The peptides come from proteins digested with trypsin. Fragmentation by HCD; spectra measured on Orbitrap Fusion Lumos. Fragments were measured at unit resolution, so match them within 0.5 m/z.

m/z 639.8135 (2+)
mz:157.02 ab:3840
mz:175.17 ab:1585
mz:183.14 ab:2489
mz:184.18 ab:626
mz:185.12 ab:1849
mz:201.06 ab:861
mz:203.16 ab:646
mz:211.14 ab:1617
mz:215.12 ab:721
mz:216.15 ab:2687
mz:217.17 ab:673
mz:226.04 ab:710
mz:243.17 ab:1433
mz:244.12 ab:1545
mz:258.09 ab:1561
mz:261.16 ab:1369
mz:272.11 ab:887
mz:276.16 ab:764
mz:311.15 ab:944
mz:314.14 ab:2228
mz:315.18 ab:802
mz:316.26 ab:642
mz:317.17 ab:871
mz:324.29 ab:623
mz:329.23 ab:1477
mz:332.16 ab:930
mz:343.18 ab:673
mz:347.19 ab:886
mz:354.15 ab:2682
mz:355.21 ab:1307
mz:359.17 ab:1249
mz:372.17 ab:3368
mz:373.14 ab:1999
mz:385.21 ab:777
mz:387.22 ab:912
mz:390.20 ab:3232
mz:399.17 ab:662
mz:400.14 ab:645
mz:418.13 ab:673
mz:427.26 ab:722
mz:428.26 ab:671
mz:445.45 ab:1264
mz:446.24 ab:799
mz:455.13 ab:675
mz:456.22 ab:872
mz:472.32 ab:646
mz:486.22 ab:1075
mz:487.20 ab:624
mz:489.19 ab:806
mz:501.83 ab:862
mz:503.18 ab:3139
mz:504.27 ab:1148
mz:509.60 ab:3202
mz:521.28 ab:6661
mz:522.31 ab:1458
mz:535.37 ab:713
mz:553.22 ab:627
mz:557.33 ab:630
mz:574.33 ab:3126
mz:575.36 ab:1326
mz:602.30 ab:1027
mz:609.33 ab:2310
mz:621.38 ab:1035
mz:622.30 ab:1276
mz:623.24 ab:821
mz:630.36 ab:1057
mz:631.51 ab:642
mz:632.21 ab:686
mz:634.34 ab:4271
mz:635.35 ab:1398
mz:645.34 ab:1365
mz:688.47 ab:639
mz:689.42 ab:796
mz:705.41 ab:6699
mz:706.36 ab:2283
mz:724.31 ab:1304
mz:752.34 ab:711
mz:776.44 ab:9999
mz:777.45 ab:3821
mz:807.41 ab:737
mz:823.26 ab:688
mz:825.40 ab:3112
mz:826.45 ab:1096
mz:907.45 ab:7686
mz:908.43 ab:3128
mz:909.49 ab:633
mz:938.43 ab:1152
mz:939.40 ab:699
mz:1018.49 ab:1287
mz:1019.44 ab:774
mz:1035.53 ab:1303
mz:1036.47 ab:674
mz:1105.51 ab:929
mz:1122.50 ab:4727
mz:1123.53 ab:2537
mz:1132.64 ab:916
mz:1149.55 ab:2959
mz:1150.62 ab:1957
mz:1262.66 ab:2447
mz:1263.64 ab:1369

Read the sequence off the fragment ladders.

At charge 2+, a precursor m/z of 639.8135 gives a neutral mass of 1277.612 Da.

y series, reading in from the C-terminus, initial value water plus a proton (19.018):
y2 276.16: +257.14 = maybe A + W, or E + K/Q, or R + T; order not shown
y3 390.20: +114.04 = N
y4 521.28: +131.08 = M
y5 634.34: +113.06 = L/I
y6 705.41: +71.07 = A
y7 776.44: +71.03 = A
y8 907.45: +131.01 = M
y9 1035.53: +128.08 = K/Q
y10 1122.50: +86.97 = S
Between the last y ion and the whole peptide (MH+): 156.12 = maybe R, or G + V; order not shown

From a start of one proton (1.007), the b ions read from the N-terminal end:
b? 157.02: +156.01 = maybe R, or G + V; order not shown
b? 244.12: +87.10 = S
b? 372.17: +128.05 = K/Q
b? 503.18: +131.01 = M
b? 574.33: +71.15 = A
b? 645.34: +71.01 = A
b? 1132.64: +487.30 = an unread stretch
How far from the last b ion to MH+ minus water? 127.97 = K/Q

Between the cleavages of b 1132.64 and y 276.16, by the precursor mass: 129.17 = E

Reading, N- to C-terminus: [156.01]S(K/Q)MAALMNE(K/Q) (unresolved stretches are given as masses). L = Leu or Ile.

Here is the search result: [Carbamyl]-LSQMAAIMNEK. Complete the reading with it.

The gap of 156.01 is [Carbamyl]-L, calculated 156.090.
Calculated mass 1277.611 Da; observed 1277.612 Da.

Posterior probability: 90%
Ion assignments:
* 157.02 = b1
* 216.15 = a2
* 226.04 = b2-H2O
* 244.12 = b2
* 276.16 = y2
* 354.15 = b3-H2O
* 372.17 = b3
* 390.20 = y3
* 486.22 = b4-NH3
* 503.18 = b4
* 521.28 = y4
* 522.31 = y4 isotope
* 557.33 = b5-NH3
* 574.33 = b5
* 575.36 = b5 isotope
* 634.34 = y5
* 635.35 = y5 isotope
* 645.34 = b6
* 705.41 = y6
* 706.36 = y6 isotope
* 776.44 = y7
* 777.45 = y7 isotope
* 907.45 = y8
* 908.43 = y8 isotope
* 1018.49 = y9-NH3
* 1019.44 = y9-NH3 isotope
* 1035.53 = y9
* 1036.47 = y9 isotope
* 1105.51 = y10-NH3
* 1122.50 = y10
* 1123.53 = y10 isotope
* 1132.64 = b10